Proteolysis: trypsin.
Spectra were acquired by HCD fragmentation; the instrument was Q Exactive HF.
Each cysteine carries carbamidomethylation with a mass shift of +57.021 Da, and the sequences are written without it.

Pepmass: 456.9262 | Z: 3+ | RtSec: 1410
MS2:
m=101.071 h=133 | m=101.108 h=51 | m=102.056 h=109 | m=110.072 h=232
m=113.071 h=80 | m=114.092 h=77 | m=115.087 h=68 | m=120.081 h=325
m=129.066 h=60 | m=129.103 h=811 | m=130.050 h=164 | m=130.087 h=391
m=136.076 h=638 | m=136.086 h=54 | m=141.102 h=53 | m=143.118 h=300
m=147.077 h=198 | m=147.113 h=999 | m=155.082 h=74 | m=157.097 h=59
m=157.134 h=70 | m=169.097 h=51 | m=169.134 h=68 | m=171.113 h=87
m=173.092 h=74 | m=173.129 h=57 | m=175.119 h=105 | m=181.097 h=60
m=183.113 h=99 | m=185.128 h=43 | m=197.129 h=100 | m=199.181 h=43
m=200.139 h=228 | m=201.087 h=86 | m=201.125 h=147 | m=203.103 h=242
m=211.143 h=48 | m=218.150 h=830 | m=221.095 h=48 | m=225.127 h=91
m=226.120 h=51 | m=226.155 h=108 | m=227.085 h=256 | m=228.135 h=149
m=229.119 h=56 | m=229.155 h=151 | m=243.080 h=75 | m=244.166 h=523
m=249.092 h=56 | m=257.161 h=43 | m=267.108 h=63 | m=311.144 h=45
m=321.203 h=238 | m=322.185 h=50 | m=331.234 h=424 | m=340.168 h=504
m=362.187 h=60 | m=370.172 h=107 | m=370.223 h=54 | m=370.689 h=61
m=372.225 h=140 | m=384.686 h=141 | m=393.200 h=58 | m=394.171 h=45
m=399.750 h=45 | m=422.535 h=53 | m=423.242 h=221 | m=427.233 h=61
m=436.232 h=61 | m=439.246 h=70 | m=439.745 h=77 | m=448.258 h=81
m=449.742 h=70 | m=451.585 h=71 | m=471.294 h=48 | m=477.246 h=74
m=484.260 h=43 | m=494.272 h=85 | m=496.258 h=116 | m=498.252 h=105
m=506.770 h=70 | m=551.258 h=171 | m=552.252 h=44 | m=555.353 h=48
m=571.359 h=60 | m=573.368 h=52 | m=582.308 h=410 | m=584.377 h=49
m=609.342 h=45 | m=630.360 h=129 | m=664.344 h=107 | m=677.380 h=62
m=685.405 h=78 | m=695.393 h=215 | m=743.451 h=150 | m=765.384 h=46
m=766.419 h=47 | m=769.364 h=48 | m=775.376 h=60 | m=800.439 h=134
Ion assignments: imm(Q) (101.071); a1 (101.108); imm(E) (102.056); imm(H) (110.072); y1-H2O (129.103); y1-NH3 (130.087); imm(Y) (136.076); y1 (147.113); b2-NH3 (211.143); y2-H2O (226.155); y2 (244.166); b6-NH3(2+) (384.686); b6(2+) (393.200); b7(2+) (449.742); y4 (471.294); b4-NH3 (477.246); b4 (494.272); b8-NH3(2+) (498.252); b8(2+) (506.770); y5 (584.377)
Suggested sequence: KVEHYQINIPK
Probability: 99%
Close rivals: -
Mods: none
Molecular formula: C63H101N17O17
Monoisotopic mass: 1367.7561 Da
Explained intensity: 33%
Observed mass: 1367.757 Da
Residues whose order the peaks leave open: K1-H4, Y5-Q6